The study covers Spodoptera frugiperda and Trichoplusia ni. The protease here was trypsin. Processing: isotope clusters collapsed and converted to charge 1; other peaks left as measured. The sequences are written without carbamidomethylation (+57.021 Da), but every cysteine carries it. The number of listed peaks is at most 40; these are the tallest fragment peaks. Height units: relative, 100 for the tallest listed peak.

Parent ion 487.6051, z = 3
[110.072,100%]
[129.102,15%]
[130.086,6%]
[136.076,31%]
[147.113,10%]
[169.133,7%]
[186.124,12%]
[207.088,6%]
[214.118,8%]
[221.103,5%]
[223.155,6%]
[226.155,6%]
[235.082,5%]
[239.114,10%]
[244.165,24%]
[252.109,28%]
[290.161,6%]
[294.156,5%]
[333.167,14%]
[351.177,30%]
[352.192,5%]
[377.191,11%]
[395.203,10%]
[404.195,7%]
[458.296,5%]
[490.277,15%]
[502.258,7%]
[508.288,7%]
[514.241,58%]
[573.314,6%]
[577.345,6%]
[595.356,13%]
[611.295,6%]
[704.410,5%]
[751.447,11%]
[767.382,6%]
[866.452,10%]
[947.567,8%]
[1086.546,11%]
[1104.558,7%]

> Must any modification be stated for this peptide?
Nope.

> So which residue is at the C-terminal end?
The residue is lysine (K).

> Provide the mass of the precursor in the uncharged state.
Neutral mass = 3 × (m/z − 1.00728) = 1459.793 Da.

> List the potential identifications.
{"HNVYPVGVHTLPK": "almost certain, 99%"}

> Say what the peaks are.
147.113 → y1
244.165 → y2
458.296 → y4
595.356 → y5
751.447 → y7
947.567 → y9
252.109 → b2
351.177 → b3
514.241 → b4
611.295 → b5
767.382 → b7
866.452 → b8
502.258 → b9²⁺
1104.558 → b10
129.102 → y1-H2O
130.086 → y1-NH3
226.155 → y2-H2O
577.345 → y5-H2O
235.082 → b2-NH3
333.167 → b3-H2O
1086.546 → b10-H2O
186.124 → internal-NV-CO
214.118 → internal-NV
221.103 → internal-HT-H2O
239.114 → internal-HT
294.156 → internal-GVH
395.203 → internal-GVHT
490.277 → internal-PVGVH
110.072 → immonium H
136.076 → immonium Y

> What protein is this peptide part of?
Adenosylhomocysteinase (LOC118273496, A0A2H1VCY7, Spodoptera frugiperda), residues 374 to 386.

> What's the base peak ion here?
The ion observed at m/z 110.072 is immonium H. It represents the immonium ion of histidine.